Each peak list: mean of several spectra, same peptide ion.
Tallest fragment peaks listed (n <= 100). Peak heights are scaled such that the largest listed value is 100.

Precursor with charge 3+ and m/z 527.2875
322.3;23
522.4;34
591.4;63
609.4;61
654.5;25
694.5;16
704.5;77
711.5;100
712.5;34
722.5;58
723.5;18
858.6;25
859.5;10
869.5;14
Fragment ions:
711.5: y7+
704.5: b7-H2O+
591.4: b6-H2O+
609.4: b6+
722.5: b7+
522.4: b5+
712.5: y7+ iso1
654.5: y6+
858.6: y8+
322.3: b3+
723.5: b7+ iso1
694.5: y7-NH3+ or a7+
869.5: b8+
859.5: y8+ iso1
Assignment: LAHEASLFGDVVPPK (90%)
Monoisotopic mass: 1578.8406 Da | Order not fixed by the main ion series: L1-H3, E4-A5, D10-K15

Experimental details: The analysed material came from Zea mays. Fragmentation technique: HCD. Fragment m/z values are accurate only to about 0.5.